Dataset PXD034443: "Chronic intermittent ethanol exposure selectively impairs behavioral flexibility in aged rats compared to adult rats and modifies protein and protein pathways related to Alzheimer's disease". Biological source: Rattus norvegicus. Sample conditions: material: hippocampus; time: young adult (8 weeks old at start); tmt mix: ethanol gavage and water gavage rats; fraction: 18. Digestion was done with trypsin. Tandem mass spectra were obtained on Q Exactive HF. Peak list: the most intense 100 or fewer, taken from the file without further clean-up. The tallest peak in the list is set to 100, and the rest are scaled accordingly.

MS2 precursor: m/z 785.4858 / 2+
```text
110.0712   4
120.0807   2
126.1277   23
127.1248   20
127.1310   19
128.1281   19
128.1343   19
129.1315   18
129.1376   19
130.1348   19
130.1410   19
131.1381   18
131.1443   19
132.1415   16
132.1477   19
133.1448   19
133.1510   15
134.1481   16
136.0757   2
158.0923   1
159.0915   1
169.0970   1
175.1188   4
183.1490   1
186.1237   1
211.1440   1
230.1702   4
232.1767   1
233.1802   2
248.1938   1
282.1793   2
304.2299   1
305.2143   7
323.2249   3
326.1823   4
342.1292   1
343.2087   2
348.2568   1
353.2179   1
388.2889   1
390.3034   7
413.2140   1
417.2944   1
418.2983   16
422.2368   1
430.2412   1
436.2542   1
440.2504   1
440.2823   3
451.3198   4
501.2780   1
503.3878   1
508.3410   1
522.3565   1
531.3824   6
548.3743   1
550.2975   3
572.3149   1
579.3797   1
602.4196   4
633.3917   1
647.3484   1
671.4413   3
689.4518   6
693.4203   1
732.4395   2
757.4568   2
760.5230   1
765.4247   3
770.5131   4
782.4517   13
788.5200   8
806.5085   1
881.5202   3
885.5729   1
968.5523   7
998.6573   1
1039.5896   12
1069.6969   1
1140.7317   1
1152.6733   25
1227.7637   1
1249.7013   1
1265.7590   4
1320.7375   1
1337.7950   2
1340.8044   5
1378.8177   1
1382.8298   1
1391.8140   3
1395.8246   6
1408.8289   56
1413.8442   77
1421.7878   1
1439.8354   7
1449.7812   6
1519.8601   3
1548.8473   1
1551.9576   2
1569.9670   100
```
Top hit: [TMTpro]-IIASVPLAASPAR, probability 0.99
Mods: a TMTpro tag on the N-terminus | Precursor error: -0.3 ppm | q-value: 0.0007 | Taxon: Rattus norvegicus | Peptide ends: one end was not made by the enzyme | Residues whose order the peaks leave open: P11-A12
Assignments:
- 126.1277: reporter ion
- 127.1248: reporter ion
- 127.1310: reporter ion
- 128.1281: reporter ion
- 128.1343: reporter ion
- 129.1315: reporter ion
- 129.1376: reporter ion
- 130.1348: reporter ion
- 130.1410: reporter ion
- 131.1381: reporter ion
- 131.1443: reporter ion
- 132.1415: reporter ion
- 132.1477: reporter ion
- 133.1448: reporter ion
- 133.1510: reporter ion
- 134.1481: reporter ion
- 158.0923: y1-NH3
- 175.1188: y1
- 282.1793: PLA internal
- 305.2143: tag ion
- 326.1823: y3-NH3
- 343.2087: y3
- 353.2179: PLAA internal
- 390.3034: a1
- 413.2140: y4-NH3
- 418.2983: b1
- 430.2412: y4
- 440.2504: PLAAS internal
- 501.2780: y5
- 503.3878: a2
- 531.3824: b2
- 572.3149: y6
- 602.4196: b3
- 671.4413: b4-H2O
- 689.4518: b4
- 760.5230: a5
- 765.4247: y8-NH3
- 770.5131: b5-H2O
- 782.4517: y8
- 788.5200: b5
- 881.5202: y9
- 885.5729: b6
- 968.5523: y10
- 998.6573: b7
- 1039.5896: y11
- 1069.6969: b8
- 1140.7317: b9
- 1152.6733: y12
- 1227.7637: b10
- 1569.9670: precursor